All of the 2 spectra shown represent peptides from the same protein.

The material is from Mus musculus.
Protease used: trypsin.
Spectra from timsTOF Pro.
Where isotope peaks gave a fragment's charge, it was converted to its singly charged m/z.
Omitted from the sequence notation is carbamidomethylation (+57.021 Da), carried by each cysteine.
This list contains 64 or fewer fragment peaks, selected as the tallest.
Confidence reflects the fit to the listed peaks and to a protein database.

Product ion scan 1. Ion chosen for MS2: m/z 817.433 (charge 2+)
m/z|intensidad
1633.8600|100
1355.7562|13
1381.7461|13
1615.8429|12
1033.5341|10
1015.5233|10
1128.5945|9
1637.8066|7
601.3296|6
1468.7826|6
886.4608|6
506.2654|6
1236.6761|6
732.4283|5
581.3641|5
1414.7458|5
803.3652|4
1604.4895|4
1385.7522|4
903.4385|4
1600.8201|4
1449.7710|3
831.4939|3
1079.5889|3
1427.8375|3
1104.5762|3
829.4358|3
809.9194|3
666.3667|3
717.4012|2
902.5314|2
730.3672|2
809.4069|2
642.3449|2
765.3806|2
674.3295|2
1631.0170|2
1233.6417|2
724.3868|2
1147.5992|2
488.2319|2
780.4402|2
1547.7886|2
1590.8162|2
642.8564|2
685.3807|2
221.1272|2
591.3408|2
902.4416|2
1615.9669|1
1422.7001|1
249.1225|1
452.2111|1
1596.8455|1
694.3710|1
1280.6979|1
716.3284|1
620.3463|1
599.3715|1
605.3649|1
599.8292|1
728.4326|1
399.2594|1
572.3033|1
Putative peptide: TFGK[Lactyl]LLVEHQGVSF
Certainty: 0.90
Annotated peaks: 221.1272 a2, 249.1225 b2, 506.2654 b4, 601.3296 b5-H2O, 674.3295 y6, 732.4283 b6, 803.3652 y7, 831.4939 b7, 902.4416 y8, 1015.5233 y9, 1079.5889 b9-H2O, 1128.5945 y10, 1381.7461 b12, 1385.7522 y12, 1468.7826 b13, 1633.8600 p

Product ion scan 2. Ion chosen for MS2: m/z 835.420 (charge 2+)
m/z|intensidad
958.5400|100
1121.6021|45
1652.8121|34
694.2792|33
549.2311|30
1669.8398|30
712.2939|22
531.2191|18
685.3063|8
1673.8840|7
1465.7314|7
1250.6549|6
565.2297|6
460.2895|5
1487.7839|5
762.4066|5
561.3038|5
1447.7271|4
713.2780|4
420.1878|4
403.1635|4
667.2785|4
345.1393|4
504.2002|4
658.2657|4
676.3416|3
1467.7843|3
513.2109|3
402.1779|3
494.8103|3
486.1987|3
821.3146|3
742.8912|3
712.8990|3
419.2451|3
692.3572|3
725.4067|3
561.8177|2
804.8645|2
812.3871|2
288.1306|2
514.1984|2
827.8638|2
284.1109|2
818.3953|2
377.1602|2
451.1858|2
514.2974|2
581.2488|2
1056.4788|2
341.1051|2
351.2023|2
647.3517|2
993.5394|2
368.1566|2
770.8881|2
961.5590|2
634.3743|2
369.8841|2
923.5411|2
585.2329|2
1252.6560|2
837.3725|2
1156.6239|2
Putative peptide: GFNTEYPVEK[hydroxyisobutyryl]LMR
Certainty: 0.90
Annotated peaks: 345.1393 int. NTE, 402.1779 b4-H2O, 403.1635 b4-NH3, 419.2451 y3, 420.1878 b4, 531.2191 b5-H2O, 549.2311 b5, 561.3038 y8^2, 676.3416 y10^2, 694.2792 b6-H2O, 712.2939 b6, 958.5400 y7, 1121.6021 y8, 1250.6549 y9, 1447.7271 y11-H2O, 1465.7314 y11

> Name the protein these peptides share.
Medium-chain specific acyl-CoA dehydrogenase, mitochondrial (Acadm, P45952).

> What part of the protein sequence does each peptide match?
TFGKLLVEHQGVSF (308-321), GFNTEYPVEKLMR (380-392).

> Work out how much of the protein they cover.
27 of 421 amino acid residues (6%).